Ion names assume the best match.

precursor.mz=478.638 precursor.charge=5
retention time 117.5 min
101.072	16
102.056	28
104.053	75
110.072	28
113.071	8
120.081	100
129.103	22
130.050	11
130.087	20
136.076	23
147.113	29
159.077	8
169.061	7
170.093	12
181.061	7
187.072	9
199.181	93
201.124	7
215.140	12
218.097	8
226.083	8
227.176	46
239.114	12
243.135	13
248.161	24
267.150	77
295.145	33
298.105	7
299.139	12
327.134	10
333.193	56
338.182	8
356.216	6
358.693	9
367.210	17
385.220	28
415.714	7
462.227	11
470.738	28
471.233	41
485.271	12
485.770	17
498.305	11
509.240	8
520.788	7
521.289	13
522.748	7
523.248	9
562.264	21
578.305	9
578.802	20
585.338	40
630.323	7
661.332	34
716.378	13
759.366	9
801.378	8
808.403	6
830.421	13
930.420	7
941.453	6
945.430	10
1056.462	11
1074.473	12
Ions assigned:
- 147.113: y1
- 248.161: y2
- 385.220: y3
- 498.305: y4
- 585.338: y5
- 716.378: y6
- 358.693: y6++
- 830.421: y7
- 415.714: y7++
- 759.366: y20+++
- 227.176: b2
- 356.216: b3
- 578.802: b10++
- 129.103: y1-H2O
- 130.087: y1-NH3
- 367.210: y3-H2O
- 941.453: y8-NH3
- 470.738: y8-H2O++
- 471.233: y8-NH3++
- 199.181: a2
- 159.077: int(EG-CO)
- 169.061: int(EG-H2O)
- 187.072: int(EG)
- 201.124: int(SI)
- 215.140: int(LE-CO)
- 239.114: int(HT)
- 243.135: int(LE)
- 338.182: int(SIH)
- 101.072: imm Q
- 102.056: imm E
- 104.053: imm M
- 110.072: imm H
Leading candidate: LLEGEESRLESGMQNMSIHTK
ID confidence: very strong
Modified residues: none; Protein match: Keratin, type II cytoskeletal 8 (KRT8, P05787); Protein positions: 394-414; Species: Homo sapiens; Measured neutral mass: 2388.154 Da; Order not fixed by the main ion series: G4-E10, S11-Q14

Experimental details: Sample organism: Homo sapiens. Experimental condition: method: Q Exactive, LC-MS/MS. Proteolytic enzyme: trypsin. Frag. method: HCD.